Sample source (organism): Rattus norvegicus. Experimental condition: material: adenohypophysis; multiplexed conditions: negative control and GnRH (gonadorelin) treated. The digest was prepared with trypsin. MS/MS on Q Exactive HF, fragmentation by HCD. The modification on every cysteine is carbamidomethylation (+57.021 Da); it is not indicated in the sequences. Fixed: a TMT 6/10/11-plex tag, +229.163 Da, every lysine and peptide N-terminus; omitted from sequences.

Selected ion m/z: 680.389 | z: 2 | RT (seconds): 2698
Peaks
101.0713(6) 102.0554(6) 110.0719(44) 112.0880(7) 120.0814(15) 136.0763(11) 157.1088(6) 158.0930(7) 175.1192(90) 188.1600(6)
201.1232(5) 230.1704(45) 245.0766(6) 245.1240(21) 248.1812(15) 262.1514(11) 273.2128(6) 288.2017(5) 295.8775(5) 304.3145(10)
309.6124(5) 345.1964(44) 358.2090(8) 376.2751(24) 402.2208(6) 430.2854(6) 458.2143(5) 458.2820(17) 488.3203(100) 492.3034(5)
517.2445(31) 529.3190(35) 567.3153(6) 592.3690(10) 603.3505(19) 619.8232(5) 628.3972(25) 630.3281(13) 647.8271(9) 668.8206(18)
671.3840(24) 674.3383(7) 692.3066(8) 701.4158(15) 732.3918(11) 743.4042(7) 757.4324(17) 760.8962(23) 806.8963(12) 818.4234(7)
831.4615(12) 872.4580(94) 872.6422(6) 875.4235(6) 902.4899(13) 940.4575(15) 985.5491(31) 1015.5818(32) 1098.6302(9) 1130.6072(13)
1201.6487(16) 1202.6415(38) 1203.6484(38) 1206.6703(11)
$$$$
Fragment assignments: 175.12 = y1 +R; 262.15 = y2 +S; 488.32 = y4 +II; 603.35 = y5 +D; 732.39 = y6 +E; 831.46 = y7 +V; 902.49 = y8 +A; 1015.58 = y9 +L; 345.20 = b1 +D; 458.28 = b2 +L; 529.32 = b3 +A; 757.43 = b5 +VE; 872.46 = b6 +D; 985.55 = b7 +I; 1098.63 = b8 +I; 157.11 = y1-H2O; 158.09 = y1-NH3; 245.12 = y2-NH3; 358.21 = y3-NH3; 430.29 = a2; 671.38 = parent-H2O^2; 201.12 = internal IS; 245.08 = internal ED; 102.06 = immonium E; 112.09 = immonium R-NH3; 230.17 = cleaved tag
Putative peptide: DLAVEDIISR 0.99
Mods: only the fixed ones
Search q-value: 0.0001
From protein: Complement C8 alpha chain (C8a, D3ZWD6)
Position in protein: 413-422
Organism: Rattus norvegicus